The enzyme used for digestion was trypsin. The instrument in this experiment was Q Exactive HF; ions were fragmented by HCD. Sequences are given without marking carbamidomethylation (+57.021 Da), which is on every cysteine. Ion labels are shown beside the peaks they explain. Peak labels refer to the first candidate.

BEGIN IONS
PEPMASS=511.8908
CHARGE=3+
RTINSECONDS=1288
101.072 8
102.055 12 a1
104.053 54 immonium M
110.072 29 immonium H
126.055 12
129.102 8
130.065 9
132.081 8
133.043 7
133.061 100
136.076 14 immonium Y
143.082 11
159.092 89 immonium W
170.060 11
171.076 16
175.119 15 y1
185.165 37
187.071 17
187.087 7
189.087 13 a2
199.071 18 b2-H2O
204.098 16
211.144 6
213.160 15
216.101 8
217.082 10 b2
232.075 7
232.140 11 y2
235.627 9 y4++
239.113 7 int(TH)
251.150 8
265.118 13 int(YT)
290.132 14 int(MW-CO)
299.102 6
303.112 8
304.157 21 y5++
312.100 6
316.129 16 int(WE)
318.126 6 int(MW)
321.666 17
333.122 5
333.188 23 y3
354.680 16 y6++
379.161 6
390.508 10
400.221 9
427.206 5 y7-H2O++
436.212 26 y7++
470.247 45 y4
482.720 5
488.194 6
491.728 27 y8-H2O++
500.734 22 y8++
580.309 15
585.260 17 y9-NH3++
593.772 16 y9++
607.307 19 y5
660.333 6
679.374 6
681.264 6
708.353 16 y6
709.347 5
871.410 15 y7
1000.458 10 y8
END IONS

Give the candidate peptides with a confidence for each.
ESMWEYTHHTGR
Confidence in the match: near certain, 99%
Other possibilities: -

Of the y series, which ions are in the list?
y1, y2, y3, y4, y5, y6, y7, y8 and y9.